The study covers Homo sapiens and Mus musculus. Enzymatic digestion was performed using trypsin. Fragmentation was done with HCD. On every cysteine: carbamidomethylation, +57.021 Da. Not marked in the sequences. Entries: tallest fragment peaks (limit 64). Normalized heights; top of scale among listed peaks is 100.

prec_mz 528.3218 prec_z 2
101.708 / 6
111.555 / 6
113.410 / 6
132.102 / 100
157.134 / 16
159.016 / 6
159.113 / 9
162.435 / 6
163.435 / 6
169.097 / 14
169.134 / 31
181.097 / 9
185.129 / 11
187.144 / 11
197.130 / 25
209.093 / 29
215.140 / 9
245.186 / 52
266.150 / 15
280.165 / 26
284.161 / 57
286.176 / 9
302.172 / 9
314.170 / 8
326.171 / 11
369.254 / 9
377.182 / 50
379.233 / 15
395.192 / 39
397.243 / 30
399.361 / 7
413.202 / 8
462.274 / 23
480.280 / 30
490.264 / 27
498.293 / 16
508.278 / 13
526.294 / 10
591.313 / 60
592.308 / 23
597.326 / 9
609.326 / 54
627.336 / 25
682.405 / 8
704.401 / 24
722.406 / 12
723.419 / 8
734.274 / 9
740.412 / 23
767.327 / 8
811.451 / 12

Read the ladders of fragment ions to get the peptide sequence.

Charge 2+ and m/z 528.3218 put the neutral mass of the precursor at 1054.629 Da.

For the b series, read from the N-terminus and start from a proton (1.007):
b? 326.171: +325.164 = a stretch that the mass alone does not identify
b? 413.202: +87.031 = S
b? 526.294: +113.092 = L/I
b? 627.336: +101.042 = T
b? 740.412: +113.076 = L/I
b? 811.451: +71.039 = A
From the final b ion to the whole peptide (MH+ minus water): 226.17 = a gap consistent with L/I + L/I

Putting the steps together: <gap 325.164>SLTLA<gap 226.17>. This is not a full sequence. Each L may be isoleucine.

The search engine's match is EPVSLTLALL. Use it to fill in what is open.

EPV accounts for the 325.164 gap (calc. 325.164).
LL accounts for the 226.17 gap (calc. 226.168).
Peptide mass: 1054.627 Da (calculated).

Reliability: secure
Annotation: 132.102 (y1+), 284.161 (int(PVS)), 609.326 (b6-H2O+), 245.186 (y2+), 395.192 (b4-H2O+), 397.243 (int(PVSL)), 209.093 (b2-H2O+), 627.336 (b6+), 740.412 (b7+), 498.293 (a5+), 266.150 (int(PVS-H2O)), 508.278 (b5-H2O+), 811.451 (b8+), 722.406 (b7-H2O+), 326.171 (b3+), 526.294 (b5+), 286.176 (int(TLA)), 302.172 (int(SLT)), 413.202 (b4+)